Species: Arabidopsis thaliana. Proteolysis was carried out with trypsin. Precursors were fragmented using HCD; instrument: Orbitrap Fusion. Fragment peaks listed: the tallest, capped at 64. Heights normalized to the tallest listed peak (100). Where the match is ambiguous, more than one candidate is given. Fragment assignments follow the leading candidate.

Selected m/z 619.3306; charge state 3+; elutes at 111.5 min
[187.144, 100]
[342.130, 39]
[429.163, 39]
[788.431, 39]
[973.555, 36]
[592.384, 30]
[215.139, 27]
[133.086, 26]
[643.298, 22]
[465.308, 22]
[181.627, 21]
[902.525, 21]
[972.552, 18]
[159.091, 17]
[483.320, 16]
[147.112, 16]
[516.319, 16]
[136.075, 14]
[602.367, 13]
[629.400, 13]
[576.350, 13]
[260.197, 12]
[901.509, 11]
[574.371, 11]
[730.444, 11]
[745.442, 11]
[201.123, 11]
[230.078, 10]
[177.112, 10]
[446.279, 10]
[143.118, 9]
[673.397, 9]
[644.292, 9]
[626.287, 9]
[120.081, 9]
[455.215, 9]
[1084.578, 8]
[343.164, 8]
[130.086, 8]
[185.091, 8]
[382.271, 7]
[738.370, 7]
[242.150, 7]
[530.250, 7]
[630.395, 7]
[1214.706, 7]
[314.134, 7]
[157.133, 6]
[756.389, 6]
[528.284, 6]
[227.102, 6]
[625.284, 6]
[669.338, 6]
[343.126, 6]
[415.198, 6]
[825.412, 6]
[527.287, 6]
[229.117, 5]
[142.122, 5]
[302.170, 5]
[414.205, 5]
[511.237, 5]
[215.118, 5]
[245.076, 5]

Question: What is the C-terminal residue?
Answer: Lysine (K)

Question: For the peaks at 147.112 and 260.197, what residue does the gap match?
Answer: The gap amounts to 113.085; the matching residue is leucine or isoleucine (L/I) at residue mass 113.084.

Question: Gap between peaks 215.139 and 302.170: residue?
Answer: The gap is 87.031, which matches serine (S), residue mass 87.032.

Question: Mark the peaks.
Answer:
| m/z | ion |
|---|---|
| 147.112 | y1 |
| 260.197 | y2 |
| 446.279 | y3 |
| 673.397 | y5 |
| 788.431 | y6 |
| 901.509 | y7 |
| 972.552 | y8 |
| 215.139 | b2 |
| 302.170 | b3 |
| 643.298 | b6 |
| 756.389 | b7 |
| 130.086 | y1-NH3 |
| 625.284 | b6-H2O |
| 738.370 | b7-H2O |
| 187.144 | a2 |
| 314.134 | int. SPE |
| 342.130 | int. PED |
| 429.163 | int. SPED |
| 455.215 | int. PEDL |
| 159.091 | immonium W |

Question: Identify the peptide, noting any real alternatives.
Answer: TISPEDLQAIDNLWIK
Confidence: almost certain
Could also be: none

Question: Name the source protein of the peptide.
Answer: Tetrapyrrole-binding protein, chloroplastic (GUN4, Q9LX31), residues 125 to 140.

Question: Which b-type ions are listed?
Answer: b2, b3, b6 and b7.

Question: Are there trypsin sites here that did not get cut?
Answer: None.

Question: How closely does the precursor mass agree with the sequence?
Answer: The theoretical m/z is 619.3315, which gives an error of -1.5 ppm.